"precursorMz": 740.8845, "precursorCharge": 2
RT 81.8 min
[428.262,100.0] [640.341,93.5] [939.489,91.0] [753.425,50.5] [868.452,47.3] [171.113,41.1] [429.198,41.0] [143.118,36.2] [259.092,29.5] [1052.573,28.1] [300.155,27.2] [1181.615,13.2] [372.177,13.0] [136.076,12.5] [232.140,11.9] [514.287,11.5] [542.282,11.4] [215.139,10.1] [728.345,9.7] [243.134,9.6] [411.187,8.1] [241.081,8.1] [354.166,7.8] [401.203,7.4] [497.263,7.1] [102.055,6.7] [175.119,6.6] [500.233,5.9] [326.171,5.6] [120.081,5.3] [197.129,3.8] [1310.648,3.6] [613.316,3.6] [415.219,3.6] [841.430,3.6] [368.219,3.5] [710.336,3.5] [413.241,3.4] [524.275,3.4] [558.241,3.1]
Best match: GLEEIADLPDPVGR
Reliability: near certain, 99%
PTMs: none | Formula: C64H105N17O23 | Theoretical neutral mass: 1479.7569 Da | Cleavages seen: 10 of 13 | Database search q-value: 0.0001 | From protein: Gamma-glutamyl phosphate reductase (proA, A0ABX6EKN1) | Measured neutral mass: 1479.754 Da | Order not shown by the fragments: G1-L2, P9-D10, P11-V12
Fragment ions: 175.119 y1, 232.140 y2, 428.262 y4, 640.341 y6, 753.425 y7, 868.452 y8, 939.489 y9, 1052.573 y10, 1181.615 y11, 1310.648 y12, 171.113 b2, 300.155 b3, 429.198 b4, 542.282 b5, 613.316 b6, 728.345 b7, 841.430 b8, 411.187 b4-H2O, 524.275 b5-H2O, 710.336 b7-H2O, 143.118 a2, 401.203 a4, 514.287 a5, 197.129 internal PV, 215.139 internal LE-CO, 241.081 internal EE-H2O, 243.134 internal LE, 259.092 internal EE, 326.171 internal DLP, 354.166 internal LEE-H2O, 372.177 internal LEE, 413.241 internal IADL, 102.055 immonium E

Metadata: Species: Methylocystis hydrogenophila. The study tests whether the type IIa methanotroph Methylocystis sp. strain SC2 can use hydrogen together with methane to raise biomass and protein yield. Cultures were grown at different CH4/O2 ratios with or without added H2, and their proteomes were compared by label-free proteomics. Experimental condition: strain: SC2; material: cells. Protein cleavage by trypsin. Source instrument: Q Exactive.